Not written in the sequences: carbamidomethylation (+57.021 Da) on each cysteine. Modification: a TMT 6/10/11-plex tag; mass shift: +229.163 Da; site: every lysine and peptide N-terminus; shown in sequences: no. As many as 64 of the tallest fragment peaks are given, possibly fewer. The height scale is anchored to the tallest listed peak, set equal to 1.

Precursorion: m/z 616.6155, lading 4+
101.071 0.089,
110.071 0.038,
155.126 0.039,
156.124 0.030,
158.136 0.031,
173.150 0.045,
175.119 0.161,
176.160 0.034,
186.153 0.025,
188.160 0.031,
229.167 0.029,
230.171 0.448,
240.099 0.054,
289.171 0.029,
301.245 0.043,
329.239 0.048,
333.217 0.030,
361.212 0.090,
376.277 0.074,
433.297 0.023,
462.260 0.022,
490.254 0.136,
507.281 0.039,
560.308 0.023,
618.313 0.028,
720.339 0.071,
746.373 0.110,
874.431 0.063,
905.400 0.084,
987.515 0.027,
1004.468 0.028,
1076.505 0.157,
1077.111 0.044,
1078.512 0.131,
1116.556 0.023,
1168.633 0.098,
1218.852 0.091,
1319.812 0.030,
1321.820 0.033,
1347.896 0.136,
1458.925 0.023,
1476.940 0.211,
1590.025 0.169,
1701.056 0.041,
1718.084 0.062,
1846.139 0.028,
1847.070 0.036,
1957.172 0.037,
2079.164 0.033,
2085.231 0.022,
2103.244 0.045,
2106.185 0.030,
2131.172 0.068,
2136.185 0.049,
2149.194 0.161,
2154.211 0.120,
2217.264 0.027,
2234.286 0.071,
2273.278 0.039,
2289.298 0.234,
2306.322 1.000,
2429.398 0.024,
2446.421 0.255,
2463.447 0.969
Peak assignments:
y(1)	376.277
y(4)	1218.852
y(5)	1347.896
y(6)	1476.940
y(7)	1590.025
y(8)	1718.084
y(9)	1846.139
y(11)	2103.244
b(1)	361.212
b(2)	490.254
b(3)	618.313
b(4)	746.373
b(5)	874.431
b(6)	987.515
b(7)	1116.556
y(6)-H2O	1458.925
y(8)-NH3	1701.056
y(10)-NH3	1957.172
y(11)-H2O	2085.231
a(1)	333.217
a(2)	462.260
precursor	2463.447
imm Q	101.071
whole tag	230.171
Peptide matches:
1. MEQQQLEEQKKK, 0.99
Modified residues: only the fixed ones; Theoretical neutral mass: 2462.4338 Da; Precursor error: -0.4 ppm; Bond coverage: 9 of 11; Organism: Homo sapiens; Precursor neutral mass: 2462.433 Da; Residues the ladder does not order: Q9-K11

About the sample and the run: Sample source (organism): Homo sapiens. The sample: strain: iPSC line with NKX2-1 GFP and SFTPC tdTomato reporters; material: iPSC-derived alveolar epithelial type 2 cells; genotype: doxycycline-inducible KRAS G12D in AAVS1; extract: whole proteome; tmt mix: doxycycline vs vehicle. Proteolytic enzyme: trypsin. Instrument | Q Exactive HF-X. These are deconvoluted peaks, so an ion of higher charge, the precursor included, can appear at its 1+ m/z.